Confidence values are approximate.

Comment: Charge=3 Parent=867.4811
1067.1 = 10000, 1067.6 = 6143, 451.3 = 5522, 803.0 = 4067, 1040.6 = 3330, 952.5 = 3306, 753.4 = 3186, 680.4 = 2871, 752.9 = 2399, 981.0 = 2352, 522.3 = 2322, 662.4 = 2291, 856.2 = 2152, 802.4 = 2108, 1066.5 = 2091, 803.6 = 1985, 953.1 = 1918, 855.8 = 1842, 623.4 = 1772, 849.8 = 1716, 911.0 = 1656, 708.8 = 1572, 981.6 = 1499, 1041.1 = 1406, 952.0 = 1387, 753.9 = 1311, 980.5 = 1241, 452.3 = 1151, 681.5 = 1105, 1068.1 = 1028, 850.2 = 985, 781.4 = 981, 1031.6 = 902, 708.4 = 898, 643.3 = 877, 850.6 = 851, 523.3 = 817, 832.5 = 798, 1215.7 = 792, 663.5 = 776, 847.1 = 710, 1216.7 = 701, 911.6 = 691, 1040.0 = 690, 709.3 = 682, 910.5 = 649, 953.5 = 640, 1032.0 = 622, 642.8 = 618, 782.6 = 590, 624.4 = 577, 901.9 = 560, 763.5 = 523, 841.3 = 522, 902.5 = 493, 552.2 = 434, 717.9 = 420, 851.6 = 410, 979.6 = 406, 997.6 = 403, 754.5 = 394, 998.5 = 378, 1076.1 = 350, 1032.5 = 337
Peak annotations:
451.3: y1 +K(+304.21)
522.3: y2 +A
623.4: y3 +T
680.4: y4 +G
781.4: y5 +T
997.6: y7 +ES
849.8: y14++
902.5: b5
1031.6: b6 +E
1215.7: b8 +AL
752.9: b11++ +SMA
802.4: b12++ +V
910.5: b14++ +ES
1040.0: b17++ +TGT
662.4: y4-H2O
763.5: y5-H2O
979.6: y7-H2O
708.4: b10-H2O++
952.0: b15-H2O++
1066.5: b18-H2O++
980.5: y7-NH3 or b16-H2O++
452.3: y1 isotope
523.3: y2 isotope
624.4: y3 isotope
681.5: y4 isotope
782.6: y5 isotope
1216.7: b8 isotope
Candidates:
1. (+304.21)-ELLELEALSMAVESTGTAK(+304.21) [99%]
Elemental formula: C101[13C]14H196N22[15N]4O38S; Precursor error: -2.3 ppm; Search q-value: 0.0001; From protein: Major vault protein (MVP, Q14764); Location: 705-723; Measured neutral mass: 2599.421 Da

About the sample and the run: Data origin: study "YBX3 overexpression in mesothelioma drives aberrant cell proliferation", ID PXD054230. Species sampled: Homo sapiens. Sample conditions: material: cultured cells; mixed conditions: mesothelioma patient-derived cell lines 7T, 8T, 13T and healthy primary control cells. Cleaved with trypsin. MS/MS on Orbitrap Fusion Lumos, fragmentation by CID. Low-resolution MS/MS; allow 0.5 m/z on fragment masses.